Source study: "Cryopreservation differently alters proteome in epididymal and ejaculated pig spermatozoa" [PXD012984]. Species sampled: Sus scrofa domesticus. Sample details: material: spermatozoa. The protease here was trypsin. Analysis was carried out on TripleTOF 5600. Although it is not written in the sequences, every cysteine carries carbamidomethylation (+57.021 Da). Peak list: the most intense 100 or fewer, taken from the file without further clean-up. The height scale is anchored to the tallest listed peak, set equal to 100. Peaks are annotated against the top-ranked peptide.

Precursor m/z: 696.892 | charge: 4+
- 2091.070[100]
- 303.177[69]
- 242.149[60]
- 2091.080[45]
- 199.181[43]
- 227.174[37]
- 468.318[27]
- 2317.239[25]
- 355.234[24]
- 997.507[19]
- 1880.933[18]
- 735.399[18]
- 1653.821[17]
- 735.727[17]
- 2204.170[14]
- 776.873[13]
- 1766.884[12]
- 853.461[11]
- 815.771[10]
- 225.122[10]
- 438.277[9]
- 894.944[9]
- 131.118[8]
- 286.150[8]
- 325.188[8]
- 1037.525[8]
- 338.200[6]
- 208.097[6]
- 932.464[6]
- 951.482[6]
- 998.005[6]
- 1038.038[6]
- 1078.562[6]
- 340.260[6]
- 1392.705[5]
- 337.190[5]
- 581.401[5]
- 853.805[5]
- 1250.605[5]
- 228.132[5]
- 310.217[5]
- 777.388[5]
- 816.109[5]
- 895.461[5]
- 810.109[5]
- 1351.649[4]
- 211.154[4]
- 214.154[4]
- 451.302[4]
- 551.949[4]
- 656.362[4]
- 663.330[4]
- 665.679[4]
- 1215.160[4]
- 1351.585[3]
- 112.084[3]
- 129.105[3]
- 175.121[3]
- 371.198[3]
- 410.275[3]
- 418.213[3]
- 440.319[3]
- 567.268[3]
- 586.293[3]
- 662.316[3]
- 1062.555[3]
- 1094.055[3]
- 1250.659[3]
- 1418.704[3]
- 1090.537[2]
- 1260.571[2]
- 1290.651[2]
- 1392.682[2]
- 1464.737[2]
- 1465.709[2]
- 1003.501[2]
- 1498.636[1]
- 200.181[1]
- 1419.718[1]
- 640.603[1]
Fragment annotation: 175.121 (y1+ +R), 303.177 (y2+ +Q), 337.190 (y5++ +VRD), 1078.562 (y8+ +YLE), 1392.705 (y11+ +GKE), 776.873 (y12++ +C), 1653.821 (y13+ +T), 551.949 (y13+++), 1766.884 (y14+ +L), 1880.933 (y15+ +N), 997.507 (y16++ +L), 2091.070 (y17+ +P), 2204.170 (y18+ +L), 735.399 (y18+++), 2317.239 (y19+ +I), 815.771 (y20+++ +Q), 853.461 (y21+++ +L), 227.174 (b2+ +II), 340.260 (b3+ +L), 468.318 (b4+ +Q), 581.401 (b5+ +I), 286.150 (y2-NH3+), 932.464 (y15-NH3++), 1037.525 (y17-NH3++), 1094.055 (y18-NH3++), 199.181 (a2+), 214.154 (int. LQ-CO), 228.132 (int. LN), 242.149 (int. LQ), 325.188 (int. PLN), 355.234 (int. ILQ), 735.727 (y18+++ 13C), 816.109 (y20+++ 13C), 998.005 (y16++ 13C)
Likeliest peptide: IILQILPLNLTCGKEYLEVRDQR, probability 0.99
Mods: only the fixed ones; Formula: C124H210N34O36S; Calculated mass: 2783.5368 Da; Share of listed intensity explained: 73%